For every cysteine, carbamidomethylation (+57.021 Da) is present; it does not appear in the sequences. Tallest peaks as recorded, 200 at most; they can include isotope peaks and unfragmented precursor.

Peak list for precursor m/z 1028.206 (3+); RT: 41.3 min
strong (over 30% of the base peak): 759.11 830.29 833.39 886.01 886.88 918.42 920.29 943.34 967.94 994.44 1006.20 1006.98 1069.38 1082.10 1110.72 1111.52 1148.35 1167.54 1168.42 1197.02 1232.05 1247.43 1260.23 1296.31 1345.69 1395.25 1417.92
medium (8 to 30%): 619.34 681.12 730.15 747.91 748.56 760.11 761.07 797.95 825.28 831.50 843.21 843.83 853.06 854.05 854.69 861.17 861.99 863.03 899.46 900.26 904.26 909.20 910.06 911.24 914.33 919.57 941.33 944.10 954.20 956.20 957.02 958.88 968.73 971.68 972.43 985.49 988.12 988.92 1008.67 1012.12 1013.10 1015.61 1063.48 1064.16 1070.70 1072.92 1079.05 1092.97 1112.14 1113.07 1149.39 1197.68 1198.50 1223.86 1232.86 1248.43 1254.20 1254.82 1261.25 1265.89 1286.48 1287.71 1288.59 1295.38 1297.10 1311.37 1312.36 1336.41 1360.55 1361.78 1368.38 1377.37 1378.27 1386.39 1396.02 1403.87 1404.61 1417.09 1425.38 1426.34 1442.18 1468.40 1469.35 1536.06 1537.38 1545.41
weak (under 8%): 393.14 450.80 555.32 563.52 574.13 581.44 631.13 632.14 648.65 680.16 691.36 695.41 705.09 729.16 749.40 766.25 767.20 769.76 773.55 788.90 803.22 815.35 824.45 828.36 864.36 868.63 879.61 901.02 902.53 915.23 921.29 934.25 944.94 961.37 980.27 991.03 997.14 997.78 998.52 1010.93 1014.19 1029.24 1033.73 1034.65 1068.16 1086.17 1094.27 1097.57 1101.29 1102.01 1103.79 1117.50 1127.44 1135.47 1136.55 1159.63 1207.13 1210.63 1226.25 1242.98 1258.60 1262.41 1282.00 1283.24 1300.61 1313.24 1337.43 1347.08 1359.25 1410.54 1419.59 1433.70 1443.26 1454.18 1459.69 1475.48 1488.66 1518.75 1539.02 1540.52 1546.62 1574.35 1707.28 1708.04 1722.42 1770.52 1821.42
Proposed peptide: KFPTTGPQVLQGPGEGAGIVDIGDGQAVVFK
Estimated probability: 0.90
Next best: none
Monoisotopic mass: 3081.6135 Da | Share of listed intensity explained: 34% | Backbone bonds with an ion: 17 of 30 | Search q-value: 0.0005 | Species: Trichococcus patagoniensis | Order not shown by the fragments: K1-T5, G6-P7, Q8-V9, G12-G16, D21-I22, D24-G25, F30-K31
Peak labels: 393.14 y3 | 691.36 y6 | 920.29 y9 | 1148.35 y11 | 1247.43 y12 | 1360.55 y13 | 1488.66 y15 | 943.34 y20++ | 1064.16 y22++ | 1254.82 y26++ | 729.16 b7 | 1069.38 b10 | 797.95 b16++ | 833.39 b17++ | 861.99 b18++ | 918.42 b19++ | 967.94 b20++ | 1082.10 b22++ | 1110.72 b23++ | 1197.02 b25++ | 1260.23 b26++ | 1296.31 b27++ | 1345.69 b28++ | 1395.25 b29++ | 958.88 b20-H2O++ | 1072.92 b22-H2O++ | 921.29 y9 isotope | 1149.39 y11 isotope | 1248.43 y12 isotope

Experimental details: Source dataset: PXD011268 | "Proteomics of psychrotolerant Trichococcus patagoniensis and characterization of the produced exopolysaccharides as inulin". organism=Trichococcus patagoniensis. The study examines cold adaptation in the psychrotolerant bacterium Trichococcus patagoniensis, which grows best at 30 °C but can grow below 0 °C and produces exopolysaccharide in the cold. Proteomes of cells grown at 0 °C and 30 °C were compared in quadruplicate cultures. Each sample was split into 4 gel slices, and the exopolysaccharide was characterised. Recorded for this sample: strain: DSM 18806T; material: cells; treatment: growth at 30 °C; extract: French press lysate, in-gel tryptic digest; fraction: gel slice a. Digestion: trypsin. Spectra were acquired by CID fragmentation; the instrument was LTQ Orbitrap. The fragment scans are low resolution (about ±0.5 m/z).